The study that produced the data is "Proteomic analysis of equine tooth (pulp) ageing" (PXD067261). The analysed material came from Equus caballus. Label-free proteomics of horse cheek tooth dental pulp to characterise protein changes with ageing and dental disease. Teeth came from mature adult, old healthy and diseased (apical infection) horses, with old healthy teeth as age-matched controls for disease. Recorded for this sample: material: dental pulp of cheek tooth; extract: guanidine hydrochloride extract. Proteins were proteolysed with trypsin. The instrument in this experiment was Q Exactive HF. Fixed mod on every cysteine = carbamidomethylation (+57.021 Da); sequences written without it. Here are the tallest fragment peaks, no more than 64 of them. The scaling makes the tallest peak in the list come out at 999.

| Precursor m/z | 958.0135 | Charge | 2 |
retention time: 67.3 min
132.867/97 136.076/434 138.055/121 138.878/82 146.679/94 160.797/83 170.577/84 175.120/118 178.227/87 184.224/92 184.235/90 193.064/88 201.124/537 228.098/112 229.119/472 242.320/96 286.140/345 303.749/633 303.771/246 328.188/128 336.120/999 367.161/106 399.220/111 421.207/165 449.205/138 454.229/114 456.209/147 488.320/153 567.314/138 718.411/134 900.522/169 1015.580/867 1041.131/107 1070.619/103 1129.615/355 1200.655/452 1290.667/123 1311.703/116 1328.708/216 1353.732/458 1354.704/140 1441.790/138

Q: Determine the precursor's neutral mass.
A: The value is 1914.012 Da, the product of (m/z − 1.00728) and 2.

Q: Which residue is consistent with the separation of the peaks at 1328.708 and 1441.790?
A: Peak-to-peak difference 113.082; matches leucine or isoleucine (L/I), residue mass 113.084.

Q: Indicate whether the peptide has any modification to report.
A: No, none to report.

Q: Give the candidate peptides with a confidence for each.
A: DISSALQANPSLTELSLR, probability 99%

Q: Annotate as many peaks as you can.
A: 175.12 -> y1, 201.12 -> a2, 229.12 -> b2, 456.21 -> b5-H2O, 488.32 -> y4, 718.41 -> y6, 900.52 -> y8-H2O, 1015.58 -> y9, 1129.62 -> y10, 1200.66 -> y11, 1311.70 -> y12-NH3, 1328.71 -> y12, 1441.79 -> y13

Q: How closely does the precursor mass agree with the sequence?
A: With a calculated m/z of 958.0102, the error comes to +3.5 ppm.

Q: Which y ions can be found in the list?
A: y1, y4, y6, y9, y10, y11, y12 and y13.